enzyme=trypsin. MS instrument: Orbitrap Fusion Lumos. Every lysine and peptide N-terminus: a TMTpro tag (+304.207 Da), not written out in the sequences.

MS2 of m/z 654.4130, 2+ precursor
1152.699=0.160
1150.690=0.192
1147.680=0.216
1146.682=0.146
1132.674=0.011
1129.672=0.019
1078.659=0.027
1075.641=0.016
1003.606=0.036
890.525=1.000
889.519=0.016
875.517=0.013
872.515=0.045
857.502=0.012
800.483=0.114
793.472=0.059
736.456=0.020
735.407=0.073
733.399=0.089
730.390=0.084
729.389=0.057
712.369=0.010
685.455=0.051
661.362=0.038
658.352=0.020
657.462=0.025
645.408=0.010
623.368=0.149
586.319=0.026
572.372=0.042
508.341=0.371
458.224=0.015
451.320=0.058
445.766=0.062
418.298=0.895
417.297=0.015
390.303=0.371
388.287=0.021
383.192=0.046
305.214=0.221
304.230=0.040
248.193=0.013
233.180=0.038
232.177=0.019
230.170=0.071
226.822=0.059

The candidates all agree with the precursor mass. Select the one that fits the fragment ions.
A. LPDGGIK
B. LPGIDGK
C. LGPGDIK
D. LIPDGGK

B; LPGIDGK.

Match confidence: 0.99
Assignments: {"305.214": "whole tag", "383.192": "internal PGID", "390.303": "a1", "418.298": "b1", "445.766": "y6++", "451.320": "y1", "508.341": "y2", "572.372": "b3", "623.368": "y3", "645.408": "prec-H2O++", "657.462": "a4", "685.455": "b4", "736.456": "y4", "793.472": "y5", "800.483": "b5", "857.502": "b6", "872.515": "y6-H2O", "890.525": "y6"}